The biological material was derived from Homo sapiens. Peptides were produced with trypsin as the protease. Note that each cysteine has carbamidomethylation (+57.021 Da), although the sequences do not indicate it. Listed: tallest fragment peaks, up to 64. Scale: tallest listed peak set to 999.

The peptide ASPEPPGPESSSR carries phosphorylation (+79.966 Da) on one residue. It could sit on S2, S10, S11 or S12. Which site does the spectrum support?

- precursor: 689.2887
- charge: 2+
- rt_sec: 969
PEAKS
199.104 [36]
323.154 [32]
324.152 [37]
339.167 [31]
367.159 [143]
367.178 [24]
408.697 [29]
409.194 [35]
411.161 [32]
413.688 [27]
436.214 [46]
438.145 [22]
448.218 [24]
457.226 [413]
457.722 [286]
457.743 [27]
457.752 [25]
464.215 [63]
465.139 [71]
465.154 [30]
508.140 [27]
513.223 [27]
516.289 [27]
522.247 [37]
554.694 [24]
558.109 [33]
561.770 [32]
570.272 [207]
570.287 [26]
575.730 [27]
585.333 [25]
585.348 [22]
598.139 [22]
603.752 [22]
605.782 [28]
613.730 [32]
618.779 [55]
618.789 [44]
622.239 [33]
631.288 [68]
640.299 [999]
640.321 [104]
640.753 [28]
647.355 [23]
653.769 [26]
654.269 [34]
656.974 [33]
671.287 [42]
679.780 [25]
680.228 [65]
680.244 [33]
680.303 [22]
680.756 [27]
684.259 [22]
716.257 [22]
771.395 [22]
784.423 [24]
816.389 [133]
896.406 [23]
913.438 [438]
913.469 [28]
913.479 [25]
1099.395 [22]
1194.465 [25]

Modified at S2: AS[+79.9663]PEPPGPESSSR. Compatible with y9++ at 457.226, y11++ at 570.272 and y9 at 913.438: S2. Not compatible: S10. The signal assigned to y9++ at 457.226, y11++ at 570.272 and y9 at 913.438 is compatible with S2 and not with S11. Checked against y9++ at 457.226, y11++ at 570.272 and y9 at 913.438: S2 fits, no fit for S12.

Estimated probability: 0.99
Peaks accounted for: 367.159 b4-H3PO4, 408.697 y8++, 436.214 y4, 448.218 y9-H2O++, 457.226 y9++, 464.215 b5-H3PO4, 465.139 b4, 570.272 y11++, 640.299 prec-H3PO4++, 653.769 y12++, 654.269 y12++ 13C, 716.257 b7, 816.389 y8, 896.406 y9-NH3, 913.438 y9